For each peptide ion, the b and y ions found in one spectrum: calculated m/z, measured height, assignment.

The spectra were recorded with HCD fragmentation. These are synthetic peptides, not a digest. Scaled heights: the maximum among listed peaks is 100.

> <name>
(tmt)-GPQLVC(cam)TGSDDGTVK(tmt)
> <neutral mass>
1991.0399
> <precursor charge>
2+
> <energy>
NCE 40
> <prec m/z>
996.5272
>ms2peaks
287.19(53) b1
376.28(94) y1
384.24(8) b2
475.34(22) y2
512.30(100) b3
576.39(6) y3
625.39(75) b4
633.41(47) y4
724.46(30) b5
748.44(16) y5
863.47(5) y6
884.49(9) b6
950.50(5) y7
985.53(4) b7
1007.52(7) y8
1042.56(2) b8
1108.57(2) y9
1244.61(2) b10
1268.60(4) y10
1367.67(3) y11

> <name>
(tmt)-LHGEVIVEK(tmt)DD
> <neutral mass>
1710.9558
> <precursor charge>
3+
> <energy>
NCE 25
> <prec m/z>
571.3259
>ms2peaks
249.07(2) y2
269.17(1) b3++
333.69(31) b4++
368.19(2) y4++
383.23(100) b5++
417.72(8) y5++
439.77(50) b6++
474.27(3) y6++
480.31(4) b2
489.30(18) b7++
537.33(1) b3
553.82(10) b8++
606.33(23) y3
666.38(13) b4
735.37(50) y4
765.45(27) b5
834.44(45) y5
878.53(11) b6
947.52(12) y6
977.60(2) b7
1046.59(2) y7

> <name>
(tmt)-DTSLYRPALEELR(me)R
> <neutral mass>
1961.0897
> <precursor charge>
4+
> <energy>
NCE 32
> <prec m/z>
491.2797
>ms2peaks
175.12(23) y1
229.66(100) y3++
294.18(32) y4++
333.20(5) y8+++
345.20(12) b1
345.24(1) y2
358.71(1) y5++
415.25(2) y6++
439.59(2) y10+++
446.24(4) b2
450.77(3) y7++
458.32(2) y3
477.28(12) y11+++
483.27(24) b6++
499.29(63) y8++
506.29(3) y12+++
533.28(19) b3
539.97(26) y13+++
567.31(18) b8++
596.67(14) b13+++
623.85(14) b9++
646.36(17) b4
658.88(2) y10++
688.37(27) b10++
752.90(42) b11++
809.42(6) b5

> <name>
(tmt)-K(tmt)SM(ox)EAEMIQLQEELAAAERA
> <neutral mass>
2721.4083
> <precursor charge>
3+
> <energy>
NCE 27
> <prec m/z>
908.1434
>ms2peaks
517.27(20) y5
575.81(40) b6++
588.31(20) y6
641.33(60) b7++
697.87(80) b8++
761.90(100) b9++
818.45(60) b10++
830.44(20) y8
882.48(40) b11++
947.00(20) b12++
959.48(40) y9
1011.52(20) b13++
1087.54(40) y10
1200.62(40) y11
1328.68(20) y12

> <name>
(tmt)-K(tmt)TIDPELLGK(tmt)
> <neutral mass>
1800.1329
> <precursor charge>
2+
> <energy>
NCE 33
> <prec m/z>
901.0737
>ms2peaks
376.28(12) y1
433.30(16) y2
546.38(8) y3
571.84(2) b6++
587.43(13) b1
628.39(3) b7++
659.47(8) y4
688.48(6) b2
713.44(1) b9++
801.56(4) b3
885.56(92) y6
916.59(100) b4
1000.59(5) y7
1113.67(2) y8
1142.68(5) b6
1214.72(7) y9
1255.77(4) b7
1368.85(5) b8

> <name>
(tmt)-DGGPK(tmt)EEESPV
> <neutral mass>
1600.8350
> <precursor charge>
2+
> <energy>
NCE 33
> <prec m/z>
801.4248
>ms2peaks
215.14(30) y2
302.17(5) y3
345.20(34) b1
402.22(6) b2
457.28(9) b5++
459.24(7) b3
521.80(25) b6++
572.31(9) y8++
586.32(35) b7++
650.84(83) b8++
694.36(100) b9++
742.89(9) b10++
1042.59(2) b6
1143.61(9) y8
1171.64(4) b7
1200.63(5) y9
1257.65(20) y10
1300.68(7) b8
1387.71(7) b9

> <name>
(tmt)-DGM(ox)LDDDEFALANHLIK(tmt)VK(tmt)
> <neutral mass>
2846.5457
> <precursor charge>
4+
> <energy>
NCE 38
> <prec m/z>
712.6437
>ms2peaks
345.20(29) b1
376.28(73) y1
399.28(12) y6+++
402.22(39) b2
416.80(40) y3++
437.30(3) y7+++
460.97(4) y8+++
473.35(92) y4++
475.34(52) y2
498.67(6) y9+++
522.35(4) y10+++
529.89(98) y5++
549.25(100) b3
598.42(62) y6++
614.39(1) y12+++
655.44(46) y7++
662.34(39) b4
690.96(61) y8++
747.50(36) y9++
777.37(29) b5
783.02(32) y10++
832.60(42) y3
856.55(11) y11++
892.39(23) b6
921.07(2) y12++
945.69(43) y4
978.59(2) y13++
1007.42(56) b7
1058.77(23) y5
1136.46(80) b8
1195.83(4) y6
1283.53(8) b9
1309.87(3) y7
1354.57(11) b10
1380.91(2) y8
1467.65(1) b11

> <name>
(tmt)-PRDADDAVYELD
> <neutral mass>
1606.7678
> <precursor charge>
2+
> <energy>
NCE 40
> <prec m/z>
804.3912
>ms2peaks
134.04(11) y1
247.13(12) y2
450.22(100) b6++
483.32(5) b2
485.74(49) b7++
535.28(30) b8++
598.35(6) b3
616.81(10) b9++
681.33(3) b10++
784.42(20) b5
899.44(57) b6
970.48(38) b7
1069.55(19) b8
1361.65(2) b10